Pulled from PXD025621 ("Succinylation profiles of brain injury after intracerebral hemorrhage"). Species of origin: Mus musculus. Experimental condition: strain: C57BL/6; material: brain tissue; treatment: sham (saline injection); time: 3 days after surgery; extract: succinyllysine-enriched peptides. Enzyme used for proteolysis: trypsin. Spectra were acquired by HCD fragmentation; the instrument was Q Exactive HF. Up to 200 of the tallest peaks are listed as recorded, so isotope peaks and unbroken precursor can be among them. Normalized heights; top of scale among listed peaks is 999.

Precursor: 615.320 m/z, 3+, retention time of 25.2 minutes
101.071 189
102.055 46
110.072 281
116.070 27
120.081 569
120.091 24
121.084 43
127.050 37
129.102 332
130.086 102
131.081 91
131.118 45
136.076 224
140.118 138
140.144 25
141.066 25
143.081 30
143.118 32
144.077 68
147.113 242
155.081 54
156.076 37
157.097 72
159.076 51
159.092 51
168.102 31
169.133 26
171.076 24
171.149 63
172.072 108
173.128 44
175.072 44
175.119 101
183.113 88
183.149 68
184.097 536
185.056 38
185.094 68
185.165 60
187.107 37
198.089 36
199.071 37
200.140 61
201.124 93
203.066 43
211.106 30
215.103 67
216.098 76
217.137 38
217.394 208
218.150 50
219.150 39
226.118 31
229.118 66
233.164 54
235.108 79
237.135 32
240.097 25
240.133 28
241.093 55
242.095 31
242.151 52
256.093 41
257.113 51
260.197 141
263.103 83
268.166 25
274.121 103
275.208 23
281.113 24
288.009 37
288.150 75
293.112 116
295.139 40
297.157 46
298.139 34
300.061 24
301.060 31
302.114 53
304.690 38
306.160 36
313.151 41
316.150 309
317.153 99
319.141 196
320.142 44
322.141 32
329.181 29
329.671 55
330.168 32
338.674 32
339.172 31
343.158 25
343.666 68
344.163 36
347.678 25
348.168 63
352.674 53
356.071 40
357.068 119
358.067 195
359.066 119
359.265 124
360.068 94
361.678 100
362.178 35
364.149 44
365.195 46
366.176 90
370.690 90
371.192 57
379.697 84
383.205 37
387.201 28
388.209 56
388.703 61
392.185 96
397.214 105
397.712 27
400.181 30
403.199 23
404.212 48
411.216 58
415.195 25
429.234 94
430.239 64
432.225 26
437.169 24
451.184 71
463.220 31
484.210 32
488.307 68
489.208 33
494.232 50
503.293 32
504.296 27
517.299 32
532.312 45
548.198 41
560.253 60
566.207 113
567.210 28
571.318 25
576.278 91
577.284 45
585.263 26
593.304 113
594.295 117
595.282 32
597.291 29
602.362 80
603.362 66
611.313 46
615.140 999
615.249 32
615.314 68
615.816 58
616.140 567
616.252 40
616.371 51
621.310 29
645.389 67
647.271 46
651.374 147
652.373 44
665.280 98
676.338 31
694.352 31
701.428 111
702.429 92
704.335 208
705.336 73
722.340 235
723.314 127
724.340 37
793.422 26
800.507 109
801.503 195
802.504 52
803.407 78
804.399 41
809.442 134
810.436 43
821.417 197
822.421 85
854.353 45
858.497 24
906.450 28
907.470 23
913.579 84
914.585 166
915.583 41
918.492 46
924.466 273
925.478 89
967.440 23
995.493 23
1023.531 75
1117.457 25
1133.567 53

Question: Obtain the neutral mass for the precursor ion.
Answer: Multiplying (m/z − 1.00728) by 3 gives a neutral mass of 1842.938 Da.

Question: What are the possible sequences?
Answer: EVHK(succ)QVVDSAYEVIK (0.99)

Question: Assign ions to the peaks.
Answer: 147.113 y1 | 260.197 y2 | 359.265 y3 | 488.307 y4 | 651.374 y5 | 809.442 y7 | 924.466 y8 | 1023.531 y9 | 229.118 b2 | 366.176 b3 | 594.295 b4 | 722.340 b5 | 361.678 b5++ | 821.417 b6 | 411.216 b6++ | 597.291 b10++ | 129.102 y1-H2O | 130.086 y1-NH3 | 906.450 y8-H2O | 211.106 b2-H2O | 348.168 b3-H2O | 576.278 b4-H2O | 704.335 b5-H2O | 352.674 b5-H2O++ | 803.407 b6-H2O | 804.399 b6-NH3 | 102.055 a1 | 201.124 a2 | 694.352 a5 | 793.422 a6 | 322.141 SAY internal | 364.149 AYE internal | 392.185 YEV internal | 437.169 DSAY internal | 451.184 SAYE internal | 463.220 AYEV internal | 593.304 VHK(succ)Q internal | 101.071 Q immonium | 110.072 H immonium | 136.076 Y immonium | 362.178 b5++ isotope | 577.284 b4-H2O isotope | 652.373 y5 isotope | 705.336 b5-H2O isotope | 822.421 b6 isotope